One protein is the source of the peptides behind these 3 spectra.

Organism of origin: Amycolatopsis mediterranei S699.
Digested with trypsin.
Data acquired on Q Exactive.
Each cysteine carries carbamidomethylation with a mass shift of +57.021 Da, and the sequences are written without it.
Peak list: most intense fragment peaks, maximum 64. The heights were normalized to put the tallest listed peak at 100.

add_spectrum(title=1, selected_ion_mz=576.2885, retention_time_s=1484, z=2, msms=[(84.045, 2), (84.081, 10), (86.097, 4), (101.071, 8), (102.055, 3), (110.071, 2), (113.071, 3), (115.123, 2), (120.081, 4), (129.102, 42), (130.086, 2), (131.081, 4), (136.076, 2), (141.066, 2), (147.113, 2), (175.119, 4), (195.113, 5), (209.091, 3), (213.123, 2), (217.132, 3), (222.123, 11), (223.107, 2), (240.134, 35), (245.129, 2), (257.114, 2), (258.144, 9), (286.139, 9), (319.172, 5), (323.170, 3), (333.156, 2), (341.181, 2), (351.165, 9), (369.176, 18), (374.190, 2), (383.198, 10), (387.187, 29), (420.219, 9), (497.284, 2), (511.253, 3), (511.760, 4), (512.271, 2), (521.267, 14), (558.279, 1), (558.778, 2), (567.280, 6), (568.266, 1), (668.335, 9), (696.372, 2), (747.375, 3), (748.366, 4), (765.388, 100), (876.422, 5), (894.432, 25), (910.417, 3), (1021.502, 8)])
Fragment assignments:
765.388  y7
240.134  b2-H2O
387.187  b3
894.432  y8
369.176  b3-H2O
521.267  y5
84.081  immonium K-NH3
383.198  y7++
420.219  y4
668.335  y6
258.144  b2
567.280  parent-H2O++
319.172  y3
876.422  y8-H2O
120.081  immonium F
748.366  y7-NH3
175.119  y1
511.760  y9++
747.375  y7-H2O
217.132  internal-PF-CO
102.055  a1
245.129  internal-PF
374.190  y7-H2O++
84.045  immonium E-H2O
Best hit: EKEPFTTSGR
Confidence: 99%

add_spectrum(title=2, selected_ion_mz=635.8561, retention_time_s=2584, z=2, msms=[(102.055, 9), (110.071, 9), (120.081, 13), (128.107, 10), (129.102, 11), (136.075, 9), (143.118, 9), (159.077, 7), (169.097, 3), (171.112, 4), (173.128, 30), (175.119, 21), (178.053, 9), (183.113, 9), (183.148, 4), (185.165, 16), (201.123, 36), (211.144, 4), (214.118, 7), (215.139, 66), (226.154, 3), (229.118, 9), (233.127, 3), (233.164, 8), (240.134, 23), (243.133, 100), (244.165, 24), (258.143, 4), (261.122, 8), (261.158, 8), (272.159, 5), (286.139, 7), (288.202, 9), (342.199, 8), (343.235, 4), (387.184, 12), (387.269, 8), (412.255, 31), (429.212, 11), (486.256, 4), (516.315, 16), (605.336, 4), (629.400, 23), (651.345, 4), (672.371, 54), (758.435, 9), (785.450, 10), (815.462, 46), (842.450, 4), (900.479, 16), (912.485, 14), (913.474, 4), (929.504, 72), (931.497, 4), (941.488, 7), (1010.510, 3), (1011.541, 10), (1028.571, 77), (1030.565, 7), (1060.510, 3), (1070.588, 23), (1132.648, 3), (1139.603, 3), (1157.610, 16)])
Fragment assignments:
243.133  b2
1028.571  y9
929.504  y8
215.139  a2
815.462  y7
629.400  y5
175.119  y1
1157.610  y10
516.315  y4
912.485  y8-NH3
1011.541  y9-NH3
102.055  immonium E
758.435  y6
229.118  internal-EV
288.202  y2
342.199  b3
387.269  y3
214.118  internal-VN
1139.603  y10-H2O
Best hit: IEVNGELEVLR
Confidence: 99%
Looks chimeric with: VTGLDIPYPAPK, charge 2, m/z 635.86; its peaks: b2 201.123, y2 244.165, b3 258.143, y4 412.255, b5 486.256, y6 672.371, y7 785.450, y8 900.479, y10 1070.588

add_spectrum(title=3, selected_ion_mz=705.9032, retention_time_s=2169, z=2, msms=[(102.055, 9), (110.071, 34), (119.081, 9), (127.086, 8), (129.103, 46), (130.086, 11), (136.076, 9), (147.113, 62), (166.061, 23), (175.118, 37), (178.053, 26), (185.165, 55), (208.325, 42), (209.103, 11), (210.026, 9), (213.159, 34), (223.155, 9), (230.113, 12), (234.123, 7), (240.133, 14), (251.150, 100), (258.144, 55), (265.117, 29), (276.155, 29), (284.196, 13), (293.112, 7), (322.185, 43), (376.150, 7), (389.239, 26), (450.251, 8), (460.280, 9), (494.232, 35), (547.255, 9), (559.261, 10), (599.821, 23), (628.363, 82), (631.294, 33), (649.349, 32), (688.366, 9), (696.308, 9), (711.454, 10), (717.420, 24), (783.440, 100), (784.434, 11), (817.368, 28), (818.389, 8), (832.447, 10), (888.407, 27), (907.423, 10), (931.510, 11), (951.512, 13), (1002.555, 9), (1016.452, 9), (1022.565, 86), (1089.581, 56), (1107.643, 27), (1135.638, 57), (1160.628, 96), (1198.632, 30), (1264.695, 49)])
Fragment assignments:
783.440  b7
1022.565  b10
628.363  y6
147.113  y1
1135.638  b11
258.144  y2-H2O
185.165  a2
1264.695  b12
129.103  y1-H2O
213.159  b2
649.349  y12++
1198.632  y11
276.155  y2
1107.643  a11
389.239  y3
599.821  y11++
240.133  internal-PAA
951.512  b9
284.196  b3
130.086  y1-NH3
460.280  y4
102.055  immonium E
450.251  y8++
Best hit: LVALDRDPAALEK
Confidence: 99%

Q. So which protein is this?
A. Ribosomal RNA small subunit methyltransferase H (rsmH, A0A9R0UBN4).

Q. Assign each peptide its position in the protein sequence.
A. LVALDRDPAALEK (52-64), EKEPFTTSGR (176-185), IEVNGELEVLR (215-225).

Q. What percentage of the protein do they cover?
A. 34 of the 317 residues, or 11%.